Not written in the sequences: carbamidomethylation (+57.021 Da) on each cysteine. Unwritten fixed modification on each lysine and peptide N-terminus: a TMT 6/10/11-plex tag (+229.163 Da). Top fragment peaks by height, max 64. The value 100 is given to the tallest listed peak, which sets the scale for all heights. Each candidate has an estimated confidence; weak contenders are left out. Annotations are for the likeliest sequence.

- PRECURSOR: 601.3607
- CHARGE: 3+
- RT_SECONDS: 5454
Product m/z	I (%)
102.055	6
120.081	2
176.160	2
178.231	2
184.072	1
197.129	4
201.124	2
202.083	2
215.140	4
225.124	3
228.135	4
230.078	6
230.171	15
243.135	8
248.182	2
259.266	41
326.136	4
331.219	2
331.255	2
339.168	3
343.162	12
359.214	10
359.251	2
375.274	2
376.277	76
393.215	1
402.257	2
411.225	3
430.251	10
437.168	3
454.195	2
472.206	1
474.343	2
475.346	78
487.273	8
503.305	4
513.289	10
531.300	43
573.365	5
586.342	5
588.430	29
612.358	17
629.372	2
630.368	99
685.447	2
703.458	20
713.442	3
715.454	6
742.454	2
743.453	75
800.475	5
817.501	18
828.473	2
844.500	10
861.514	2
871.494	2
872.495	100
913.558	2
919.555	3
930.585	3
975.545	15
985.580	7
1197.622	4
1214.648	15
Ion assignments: 376.277 y1 +K; 475.346 y2 +V; 588.430 y3 +L; 703.458 y4 +D; 817.501 y5 +N; 930.585 y6 +L; 359.214 b1 +E; 430.251 b2 +A; 531.300 b3 +T; 630.368 b4 +V; 743.453 b5 +L; 872.495 b6 +E; 985.580 b7 +L; 1214.648 b9 +ND; 359.251 y1-NH3; 685.447 y4-H2O; 800.475 y5-NH3; 913.558 y6-NH3; 513.289 b3-H2O; 612.358 b4-H2O; 1197.622 b9-NH3; 331.219 a1; 402.257 a2; 503.305 a3; 715.454 a5; 844.500 a6; 201.124 internal TV; 202.083 internal ND-CO; 215.140 internal LE-CO; 225.124 internal LE-H2O; 228.135 internal LN; 230.078 internal ND; 243.135 internal LE; 343.162 internal LND; 472.206 internal ELND; 102.055 imm(E); 230.171 whole tag
Proposed sequence: EATVLELNDLVK - 99%
Modified residues: only the fixed ones
Precursor error: +0.0 ppm
Cleavages seen: 11 of 11
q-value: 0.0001
Protein: Large ribosomal subunit protein bL12 (rplL, P02394)
Location: 14-25
Species: Bacillus subtilis
Observed mass: 1801.060 Da
Order not fixed by the main ion series: none

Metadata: Organism(s): Bacillus subtilis PY79. Recorded for this sample: strain: PY79; material: mature spores; extract: high pH reversed-phase peptide fraction; fraction: 3. Protease used: trypsin. The mass spectrometer was Orbitrap Fusion.